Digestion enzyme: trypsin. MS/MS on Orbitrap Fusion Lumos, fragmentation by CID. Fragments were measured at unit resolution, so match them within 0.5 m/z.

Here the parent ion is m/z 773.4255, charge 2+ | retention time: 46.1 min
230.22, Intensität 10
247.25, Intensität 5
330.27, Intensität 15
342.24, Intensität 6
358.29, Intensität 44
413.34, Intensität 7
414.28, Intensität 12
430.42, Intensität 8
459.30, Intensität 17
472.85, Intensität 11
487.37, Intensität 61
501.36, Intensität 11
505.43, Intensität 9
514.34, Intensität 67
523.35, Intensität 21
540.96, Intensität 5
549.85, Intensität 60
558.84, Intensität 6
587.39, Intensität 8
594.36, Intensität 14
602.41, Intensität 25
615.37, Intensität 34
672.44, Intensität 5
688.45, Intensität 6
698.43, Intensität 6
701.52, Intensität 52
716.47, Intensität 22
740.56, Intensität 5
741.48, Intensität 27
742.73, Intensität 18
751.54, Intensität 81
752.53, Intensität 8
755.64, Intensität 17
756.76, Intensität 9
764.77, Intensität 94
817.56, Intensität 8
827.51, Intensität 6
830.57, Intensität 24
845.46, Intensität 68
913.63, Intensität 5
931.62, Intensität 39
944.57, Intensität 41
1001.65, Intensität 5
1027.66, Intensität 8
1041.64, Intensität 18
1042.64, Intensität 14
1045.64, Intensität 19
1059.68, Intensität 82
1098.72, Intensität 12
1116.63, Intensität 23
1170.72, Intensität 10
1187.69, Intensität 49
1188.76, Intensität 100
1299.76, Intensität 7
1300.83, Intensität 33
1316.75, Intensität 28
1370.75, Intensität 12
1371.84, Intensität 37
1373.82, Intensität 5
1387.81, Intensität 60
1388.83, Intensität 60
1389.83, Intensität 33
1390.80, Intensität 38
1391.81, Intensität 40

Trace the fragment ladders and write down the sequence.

The precursor has m/z 773.4255 and charge 2+, which gives a neutral mass of 1544.836 Da.

y ions read from the C-terminal end; the starting point is water plus a proton (19.018):
y 430.42: +411.40 = a gap (residues unknown)
y 501.36: +70.94 = A
y 602.41: +101.05 = T
y 701.52: +99.11 = V
y 830.57: +129.05 = E
y 931.62: +101.05 = T
y 1059.68: +128.06 = Q
y 1188.76: +129.08 = E
Mass difference, last y ion to MH+: 357.08 = Q with the terminal +229.16

The b series is read from the N-terminus and starts from a proton (1.007):
b1 358.29: +357.28 = Q with the terminal +229.16
b2 487.37: +129.08 = E
b3 615.37: +128.00 = Q
b4 716.47: +101.10 = T
b5 845.46: +128.99 = E
b6 944.57: +99.11 = V
b7 1045.64: +101.07 = T
b8 1116.63: +70.99 = A
b9 1187.69: +71.06 = A
b10 1300.83: +113.14 = L/I
b11 1371.84: +71.01 = A
Remaining mass between the last b ion and MH+ - H2O: 155.99 = R

The spectrum matches [TMT6plex]-QEQTEVTAALAR, whose calculated mass is 1544.836 Da. These steps cannot tell L from I.

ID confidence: secure, 99%
Peak identities: 1188.76 [y11]; 764.77 [precursor-H2O^2+]; 1059.68 [y10]; 845.46 [b5]; 487.37 [b2]; 701.52 [y7]; 1187.69 [b9]; 358.29 [b1]; 944.57 [b6]; 931.62 [y9]; 1371.84 [b11]; 615.37 [b3]; 1300.83 [b10]; 602.41 [y6]; 830.57 [y8]; 1116.63 [b8]; 716.47 [b4]; 1045.64 [b7]; 1041.64 [y10-H2O]; 459.30 [a2]; 330.27 [a1]; 1098.72 [b8-H2O]; 501.36 [y5]; 1170.72 [y11-H2O or b9-NH3]; 817.56 [a5]; 1027.66 [b7-H2O]; 587.39 [a3]; 430.42 [y4]; 413.34 [y4-NH3]; 688.45 [a4]; 698.43 [b4-H2O]; 827.51 [b5-H2O]; 913.63 [y9-H2O]